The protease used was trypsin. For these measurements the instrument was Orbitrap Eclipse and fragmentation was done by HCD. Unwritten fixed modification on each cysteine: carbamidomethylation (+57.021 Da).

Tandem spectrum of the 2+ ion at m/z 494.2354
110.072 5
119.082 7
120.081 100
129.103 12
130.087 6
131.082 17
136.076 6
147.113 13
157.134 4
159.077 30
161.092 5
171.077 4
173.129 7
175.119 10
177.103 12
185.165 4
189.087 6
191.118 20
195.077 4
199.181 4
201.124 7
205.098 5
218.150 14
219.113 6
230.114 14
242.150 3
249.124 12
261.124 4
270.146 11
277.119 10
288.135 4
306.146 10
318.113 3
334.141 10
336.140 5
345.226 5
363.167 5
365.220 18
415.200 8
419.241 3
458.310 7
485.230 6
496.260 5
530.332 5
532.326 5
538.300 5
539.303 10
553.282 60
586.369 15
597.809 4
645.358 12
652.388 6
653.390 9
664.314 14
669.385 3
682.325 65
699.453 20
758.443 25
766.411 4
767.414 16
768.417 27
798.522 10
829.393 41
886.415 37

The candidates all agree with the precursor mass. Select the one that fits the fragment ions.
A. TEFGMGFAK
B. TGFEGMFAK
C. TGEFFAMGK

Answer: B
b and y ion matches: 5 for A, 11 for B and 6 for C.

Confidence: 0.99
Annotation: 120.08: immonium F | 129.10: y1-H2O | 130.09: y1-NH3 | 131.08: a2 | 147.11: y1 | 159.08: b2 | 177.10: int(GF-CO) | 191.12: int(FA-CO) | 201.12: y2-NH3 | 205.10: int(GF) | 218.15: y2 | 219.11: int(FA) | 249.12: int(FE-CO) | 277.12: int(FE) | 288.14: b3-H2O | 306.15: b3 | 318.11: int(EGM) | 334.14: int(GFE) | 336.14: int(GMF) | 365.22: y3 | 415.20: y7^2+ | 485.23: parent-H2O^2+ | 496.26: y4 | 553.28: y5 | 664.31: y6-H2O | 682.33: y6 | 829.39: y7 | 886.42: y8